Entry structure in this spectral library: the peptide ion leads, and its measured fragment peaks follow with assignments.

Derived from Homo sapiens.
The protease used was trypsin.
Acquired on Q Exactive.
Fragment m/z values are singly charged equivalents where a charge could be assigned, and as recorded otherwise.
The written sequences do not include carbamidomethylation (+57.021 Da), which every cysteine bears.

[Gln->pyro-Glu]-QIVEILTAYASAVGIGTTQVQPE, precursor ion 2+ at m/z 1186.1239
```text
MZ 101.072 INT 2 "immonium Q"
MZ 102.056 INT 3 "immonium E"
MZ 107.086 INT 3
MZ 109.065 INT 3
MZ 111.081 INT 4
MZ 113.060 INT 2
MZ 119.086 INT 2
MZ 120.081 INT 2
MZ 121.065 INT 2
MZ 121.102 INT 3
MZ 123.081 INT 3
MZ 125.096 INT 3
MZ 127.076 INT 3
MZ 133.101 INT 3
MZ 135.081 INT 3
MZ 137.060 INT 4
MZ 137.096 INT 2
MZ 145.102 INT 2
MZ 147.081 INT 2
MZ 148.061 INT 11 "y1"
MZ 149.096 INT 4
MZ 153.091 INT 3
MZ 161.097 INT 3
MZ 165.092 INT 3
MZ 173.133 INT 3
MZ 183.102 INT 3
MZ 191.109 INT 3
MZ 201.128 INT 2
MZ 208.109 INT 2
MZ 209.092 INT 5
MZ 215.141 INT 4 "internal LT"
MZ 228.135 INT 3 "internal QV"
MZ 229.119 INT 12 "internal VE"
MZ 230.114 INT 6 "internal TQ"
MZ 233.153 INT 2
MZ 245.114 INT 100 "y2"
MZ 246.342 INT 2
MZ 310.214 INT 2
MZ 324.192 INT 12 "b3"
MZ 329.181 INT 3 "internal TQV"
MZ 338.139 INT 2
MZ 339.203 INT 3
MZ 342.202 INT 4 "internal IVE"
MZ 355.161 INT 13 "y3-H2O"
MZ 356.147 INT 3 "y3-NH3"
MZ 373.175 INT 2 "y3"
MZ 430.234 INT 2
MZ 440.249 INT 3
MZ 452.216 INT 2
MZ 453.235 INT 43 "b4"
MZ 469.239 INT 3
MZ 538.322 INT 6 "a5"
MZ 566.319 INT 47 "b5"
MZ 622.323 INT 2
MZ 639.345 INT 3
MZ 657.360 INT 3
MZ 679.403 INT 19 "b6"
MZ 762.441 INT 29 "b7-H2O"
MZ 780.451 INT 5 "b7"
MZ 785.410 INT 4
MZ 833.479 INT 50 "b8-H2O"
MZ 851.490 INT 3 "b8"
MZ 1014.546 INT 2 "b9"
MZ 1085.582 INT 2 "b10"
```
Probability correct: 0.99

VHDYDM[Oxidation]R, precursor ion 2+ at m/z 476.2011
```text
MZ 102.055 INT 28
MZ 110.072 INT 89 "immonium H"
MZ 115.087 INT 8
MZ 116.071 INT 10
MZ 117.066 INT 11
MZ 127.050 INT 10
MZ 129.066 INT 21
MZ 129.102 INT 100
MZ 130.086 INT 14
MZ 136.076 INT 27 "immonium Y"
MZ 145.061 INT 15
MZ 147.076 INT 10
MZ 147.113 INT 21
MZ 149.045 INT 11
MZ 157.061 INT 7
MZ 158.093 INT 8 "y1-NH3"
MZ 166.061 INT 42
MZ 167.056 INT 10
MZ 171.077 INT 12
MZ 172.072 INT 10
MZ 175.072 INT 8
MZ 175.119 INT 46 "y1"
MZ 189.087 INT 9
MZ 199.071 INT 12
MZ 203.103 INT 8
MZ 209.140 INT 15 "a2"
MZ 220.108 INT 26
MZ 221.084 INT 13
MZ 225.043 INT 16
MZ 231.097 INT 10
MZ 237.135 INT 59 "b2"
MZ 239.094 INT 30
MZ 240.134 INT 9
MZ 244.166 INT 12
MZ 253.094 INT 15
MZ 258.157 INT 82 "y2-CH4SO"
MZ 288.202 INT 7
MZ 295.104 INT 19
MZ 299.061 INT 15
MZ 322.154 INT 38 "y2"
MZ 338.182 INT 9
MZ 341.218 INT 49
MZ 352.162 INT 10 "b3"
MZ 352.691 INT 8
MZ 359.166 INT 10
MZ 369.121 INT 23
MZ 387.185 INT 7
MZ 456.230 INT 8
MZ 466.276 INT 8
MZ 518.230 INT 7
MZ 531.184 INT 20 "internal HDYD"
MZ 536.247 INT 16 "y4-CH4SO"
MZ 549.262 INT 8
MZ 553.282 INT 11
MZ 600.242 INT 10 "y4"
MZ 648.337 INT 10
MZ 651.273 INT 48 "y5-CH4SO"
MZ 686.318 INT 19
MZ 704.371 INT 19
MZ 715.271 INT 32 "y5"
MZ 788.333 INT 45 "y6-CH4SO"
MZ 852.333 INT 34 "y6"
MZ 872.391 INT 12
MZ 951.435 INT 12
```
Probability correct: 0.99